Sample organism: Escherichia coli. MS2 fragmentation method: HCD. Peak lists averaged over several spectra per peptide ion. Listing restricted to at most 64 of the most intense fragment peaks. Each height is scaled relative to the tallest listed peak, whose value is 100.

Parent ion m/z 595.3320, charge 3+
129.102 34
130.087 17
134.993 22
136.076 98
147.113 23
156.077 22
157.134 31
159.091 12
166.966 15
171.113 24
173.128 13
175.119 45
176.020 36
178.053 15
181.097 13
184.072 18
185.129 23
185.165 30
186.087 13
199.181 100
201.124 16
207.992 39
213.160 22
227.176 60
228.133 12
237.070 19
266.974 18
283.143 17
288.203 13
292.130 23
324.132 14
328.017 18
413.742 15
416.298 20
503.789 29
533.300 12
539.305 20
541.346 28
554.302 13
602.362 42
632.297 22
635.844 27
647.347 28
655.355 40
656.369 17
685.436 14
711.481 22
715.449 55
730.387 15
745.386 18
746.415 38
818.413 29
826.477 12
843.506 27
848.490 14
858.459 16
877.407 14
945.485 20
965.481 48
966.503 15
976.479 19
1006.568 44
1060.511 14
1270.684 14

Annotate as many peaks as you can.
y1 +R: 175.12
y2 +L: 288.20
y3 +K: 416.30
y5 +AD: 602.36
y6 +L: 715.45
y7 +Q: 843.51
y8 +Y: 1006.57
y8++: 503.79
y9++ +A: 539.31
y7-NH3: 826.48
y7-NH3++: 413.74
immonium Y: 136.08

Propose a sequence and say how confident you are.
{"EQAHKLAYQLADKLR": "very strong, 99%"}